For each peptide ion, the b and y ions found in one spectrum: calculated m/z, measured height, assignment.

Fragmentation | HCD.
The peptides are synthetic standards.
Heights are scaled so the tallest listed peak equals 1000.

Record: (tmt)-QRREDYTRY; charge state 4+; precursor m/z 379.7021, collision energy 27
182.0812 (10) [y1] 224.1485 (20) [b3^3] 267.1627 (40) [b4^3]
305.5050 (1000) [b5^3] 335.7191 (10) [b3^2] 338.1823 (60) [y2]
439.2299 (200) [y3] 457.7539 (10) [b5^2] 589.8094 (10) [b7^2]
602.2933 (380) [y4] 717.3203 (30) [y5]

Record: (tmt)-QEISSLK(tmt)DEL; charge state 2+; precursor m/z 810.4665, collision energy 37
358.2288 (480) [b1] 487.2714 (750) [b2] 600.3555 (340) [b3]
622.8843 (230) [b7^2] 680.3978 (1000) [b8^2] 687.3875 (210) [b4]
733.4293 (260) [y4] 744.9191 (370) [b9^2] 774.4195 (210) [b5]
846.5134 (120) [y5] 887.5035 (170) [b6] 933.5454 (150) [y6]
1020.5775 (320) [y7] 1133.6615 (200) [y8] 1262.7041 (180) [y9]

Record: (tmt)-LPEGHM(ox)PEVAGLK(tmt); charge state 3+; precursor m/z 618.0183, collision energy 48
343.2543 (1000) [b1] 376.2757 (430) [y1] 382.2186 (320) [b5^2]
440.3070 (40) [b2] 455.7363 (40) [b6^2] 489.3598 (100) [y2]
546.3813 (280) [y3] 569.3496 (360) [b3] 617.4184 (310) [y4]
626.3711 (900) [b4] 716.4868 (110) [y5] 763.4300 (100) [b5]
845.5294 (30) [y6] 942.5822 (50) [y7]

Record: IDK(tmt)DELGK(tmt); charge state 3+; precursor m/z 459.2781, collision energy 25
229.1183 (80) [b2] 273.6943 (70) [y3^2] 293.6917 (40) [b3^2]
351.2052 (100) [b4^2] 376.2757 (150) [y1] 415.7265 (150) [b5^2]
433.2972 (1000) [y2] 472.2685 (50) [b6^2] 546.3813 (470) [y3]
574.3580 (150) [y6^2] 586.3762 (80) [b3] 631.8715 (200) [y7^2]
675.4238 (50) [y4] 701.4031 (70) [b4] 790.4508 (30) [y5]
830.4457 (280) [b5]

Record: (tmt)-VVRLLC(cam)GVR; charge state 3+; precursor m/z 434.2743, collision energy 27
175.1190 (1000) [y1] 246.1234 (170) [y4^2] 274.1874 (20) [y2]
292.7077 (700) [b3^2] 302.6654 (100) [y5^2] 329.2386 (190) [b1]
331.2088 (300) [y3] 349.2498 (70) [b4^2] 359.2074 (50) [y6^2]
405.7918 (120) [b5^2] 437.2580 (30) [y7^2] 485.8071 (140) [b6^2]
486.7922 (150) [y8^2] 491.2395 (770) [y4] 514.3178 (630) [b7^2]
563.8521 (1000) [b8^2] 604.3235 (220) [y5] 717.4076 (150) [y6]

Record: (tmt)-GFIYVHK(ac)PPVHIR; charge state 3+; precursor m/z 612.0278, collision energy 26
175.1190 (30) [y1] 311.1952 (20) [y5^2] 359.7216 (280) [y6^2]
425.2619 (10) [y3] 444.7743 (70) [y7^2] 473.7710 (160) [b6^2]
513.3038 (120) [y8^2] 547.3442 (40) [b3] 558.8238 (840) [b7^2]
562.8380 (20) [y9^2] 607.3502 (40) [b8^2] 621.3831 (80) [y5]
705.4108 (20) [b10^2] 710.4075 (110) [b4] 718.4359 (1000) [y6]
773.9402 (30) [b11^2] 809.4759 (240) [b5] 888.5414 (110) [y7]
946.5348 (80) [b6] 1025.6003 (50) [y8] 1116.6404 (60) [b7]

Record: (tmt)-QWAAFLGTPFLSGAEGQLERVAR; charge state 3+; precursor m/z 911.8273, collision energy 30
120.0811 (120) [imm. F] 175.1190 (640) [y1] 251.1664 (520) [y4^2]
345.2245 (133) [y3] 358.2288 (1000) [b1] 464.7698 (773) [y8^2]
501.3256 (93) [y4] 544.3081 (493) [b2] 593.3204 (93) [y11^2]
615.3452 (427) [b3] 686.3823 (533) [b4] 815.4390 (307) [y15^2]
833.4507 (600) [b5] 894.4736 (400) [y17^2] 928.5323 (133) [y8]
946.5348 (440) [b6] 951.0156 (227) [y18^2] 1003.5563 (280) [b7]
1024.5498 (427) [y19^2] 1060.0684 (440) [y20^2] 1095.5869 (560) [y21^2]
1104.6040 (720) [b8] 1185.6334 (107) [y11] 1188.6266 (973) [y22^2]
1244.6630 (187) [b21^2] 1280.1815 (307) [b22^2]

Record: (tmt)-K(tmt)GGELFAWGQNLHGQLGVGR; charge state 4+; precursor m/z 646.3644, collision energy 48
175.1190 (310) [y1] 232.1404 (80) [y2] 294.2177 (50) [b1^2]
331.2088 (40) [y3] 351.2392 (50) [b3^2] 388.2303 (180) [y4]
412.2303 (50) [y8^2] 415.7604 (1000) [b4^2] 472.3025 (850) [b5^2]
501.3144 (150) [y5] 545.8367 (890) [b6^2] 581.3552 (730) [b7^2]
587.4281 (90) [b1] 618.3338 (10) [y12^2] 629.3729 (90) [y6]
674.3949 (100) [b8^2] 686.3944 (530) [y7] 701.4710 (30) [b3]
702.9056 (100) [b9^2] 766.9349 (20) [b10^2] 823.4533 (190) [y8]
823.9564 (20) [b11^2] 830.5136 (160) [b4] 936.5374 (50) [y9]
943.5977 (120) [b5] 1050.5803 (20) [y10] 1090.6661 (110) [b6]
1161.7032 (90) [b7] 1235.6604 (20) [y12]

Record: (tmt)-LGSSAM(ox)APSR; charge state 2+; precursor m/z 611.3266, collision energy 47
175.1190 (1000) [y1] 262.1510 (59) [y2] 343.2543 (471) [b1]
359.2037 (482) [y3] 400.2757 (259) [b2] 430.2408 (553) [y4]
487.3078 (224) [b3] 574.3398 (506) [b4] 645.3769 (894) [b5]
792.4123 (82) [b6] 863.4494 (35) [b7]

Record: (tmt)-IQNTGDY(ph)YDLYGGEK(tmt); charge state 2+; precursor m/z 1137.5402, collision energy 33
343.2543 (870) [b1] 376.2757 (1000) [y1] 471.3128 (670) [b2]
505.3183 (170) [y2] 562.3398 (350) [y3] 585.3558 (490) [b3]
619.3613 (940) [y4] 686.4034 (360) [b4] 743.4249 (110) [b5]
782.4246 (480) [y5] 858.4518 (630) [b6] 895.5087 (820) [y6]
1010.5356 (170) [y7] 1101.4816 (70) [b7] 1173.5989 (100) [y8]
1264.5448 (60) [b8] 1379.5718 (350) [b9] 1416.6285 (190) [y9]
1492.6559 (120) [b10] 1531.6555 (20) [y10] 1588.6770 (140) [y11]
1655.7192 (90) [b11] 1689.7246 (70) [y12] 1769.7621 (20) [b13]
1803.7676 (40) [y13] 1898.8047 (40) [b14]

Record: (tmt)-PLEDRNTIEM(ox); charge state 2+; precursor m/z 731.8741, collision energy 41
166.0532 (280) [y1] 420.7425 (250) [b5^2] 440.3070 (390) [b2]
477.7639 (140) [b6^2] 528.2878 (290) [b7^2] 569.3496 (690) [b3]
584.8298 (210) [b8^2] 649.3511 (230) [b9^2] 684.3766 (1000) [b4]
779.3716 (80) [y6] 1055.5682 (70) [b7]

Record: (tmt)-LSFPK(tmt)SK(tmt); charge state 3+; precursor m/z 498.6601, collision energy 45
343.2543 (800) [b1] 376.2757 (540) [y1] 430.2863 (1000) [b2]
459.3128 (550) [y4^2] 463.3078 (750) [y2] 516.3363 (50) [b5^2]
532.8470 (90) [y5^2] 576.3631 (240) [y6^2] 577.3547 (500) [b3]
820.5657 (50) [y3] 917.6184 (250) [y4] 1151.7189 (40) [y6]